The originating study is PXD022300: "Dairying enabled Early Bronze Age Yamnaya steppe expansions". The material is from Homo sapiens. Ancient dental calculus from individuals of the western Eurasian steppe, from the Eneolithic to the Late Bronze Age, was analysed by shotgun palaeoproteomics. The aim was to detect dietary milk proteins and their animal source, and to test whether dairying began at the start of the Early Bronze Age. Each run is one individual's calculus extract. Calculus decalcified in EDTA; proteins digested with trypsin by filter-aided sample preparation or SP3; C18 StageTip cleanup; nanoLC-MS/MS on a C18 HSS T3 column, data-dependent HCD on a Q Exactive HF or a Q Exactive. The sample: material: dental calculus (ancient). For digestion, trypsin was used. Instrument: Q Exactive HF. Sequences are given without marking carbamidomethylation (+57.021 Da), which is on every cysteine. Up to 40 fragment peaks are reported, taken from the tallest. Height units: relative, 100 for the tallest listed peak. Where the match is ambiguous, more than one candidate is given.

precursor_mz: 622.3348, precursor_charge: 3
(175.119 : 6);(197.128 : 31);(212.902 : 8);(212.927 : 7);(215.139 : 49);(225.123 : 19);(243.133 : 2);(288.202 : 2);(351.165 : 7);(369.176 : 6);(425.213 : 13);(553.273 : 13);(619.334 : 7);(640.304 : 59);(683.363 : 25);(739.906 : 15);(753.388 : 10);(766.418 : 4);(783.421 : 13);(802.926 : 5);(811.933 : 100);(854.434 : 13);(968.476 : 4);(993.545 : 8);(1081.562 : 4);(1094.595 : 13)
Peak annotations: [(175.119, "y1 +R"), (425.213, "y3 +YS"), (553.273, "y4 +Q"), (640.304, "y5 +S"), (753.388, "y6 +L"), (854.434, "y7 +T"), (968.476, "y8 +N"), (1081.562, "y9 +L"), (619.334, "y10^2 +R"), (683.363, "y11^2 +Q"), (739.906, "y12^2 +L"), (783.421, "y13^2 +S"), (811.933, "y14^2 +G"), (243.133, "b2 +Q[Deamidated]L"), (802.926, "y14-H2O^2"), (225.123, "b2-H2O"), (369.176, "b4-H2O"), (766.418, "b7-H2O"), (993.545, "b9-H2O"), (1094.595, "b10-H2O"), (215.139, "a2")]
Putative peptide: Q[Deamidated]LGSLQRLNTLSQYSR, probable
Modified residues: deamidation on Q1
Formula: C79H133N25O27
Precursor error: +1.2 ppm
Intensity explained: 88%
Backbone bonds with an ion: 13 of 15
Species: Homo sapiens
Neutral mass: 1863.983 Da